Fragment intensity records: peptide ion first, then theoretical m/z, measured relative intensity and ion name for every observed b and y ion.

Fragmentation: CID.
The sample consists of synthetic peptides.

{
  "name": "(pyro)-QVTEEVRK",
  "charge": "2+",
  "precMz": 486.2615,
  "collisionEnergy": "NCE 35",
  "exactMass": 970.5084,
  "peaks": [[147.113, 40, "y1"], [211.108, 90, "b2"], [266.166, 30, "y4 2+"], [303.214, 330, "y2"], [312.155, 340, "b3"], [330.687, 100, "y5 2+"], [381.211, 919, "y6 2+"], [402.282, 619, "y3"], [413.209, 20, "b7 2+"], [430.745, 30, "y7 2+"], [441.198, 100, "b4"], [531.325, 999, "y4"], [570.241, 90, "b5"], [660.367, 370, "y5"], [669.309, 10, "b6"], [761.415, 140, "y6"], [825.410, 270, "b7"]]
}

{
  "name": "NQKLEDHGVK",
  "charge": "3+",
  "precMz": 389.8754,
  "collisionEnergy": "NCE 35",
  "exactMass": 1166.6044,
  "peaks": [[147.113, 93, "y1"], [220.634, 232, "y4 2+"], [243.109, 163, "b2"], [278.148, 372, "y5 2+"], [303.203, 139, "y3"], [342.669, 93, "y6 2+"], [364.682, 46, "b6 2+"], [371.204, 139, "b3"], [399.211, 349, "y7 2+"], [433.212, 46, "b7 2+"], [440.262, 163, "y4"], [461.723, 46, "b8 2+"], [463.259, 999, "y8 2+"], [484.288, 23, "b4"], [511.257, 256, "b9 2+"], [527.288, 232, "y9 2+"], [555.289, 116, "y5"], [613.330, 116, "b5"], [684.331, 46, "y6"], [728.357, 46, "b6"], [797.415, 46, "y7"]]
}

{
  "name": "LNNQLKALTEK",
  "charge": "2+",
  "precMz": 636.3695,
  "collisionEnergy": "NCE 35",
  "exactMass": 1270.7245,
  "peaks": [[228.134, 130, "b2"], [276.155, 100, "y2"], [342.177, 10, "b3"], [356.211, 350, "b6 2+"], [377.203, 599, "y3"], [401.755, 20, "y7 2+"], [465.785, 20, "y8 2+"], [470.236, 90, "b4"], [490.287, 320, "y4"], [498.795, 10, "b9 2+"], [522.806, 260, "y9 2+"], [561.324, 929, "y5"], [563.317, 90, "b10 2+"], [579.828, 999, "y10 2+"], [583.320, 30, "b5"], [689.419, 50, "y6"], [711.415, 420, "b6"], [782.452, 190, "b7"], [802.503, 100, "y7"], [895.536, 480, "b8"], [996.584, 130, "b9"], [1044.605, 280, "y9"], [1125.626, 150, "b10"], [1158.648, 10, "y10"]]
}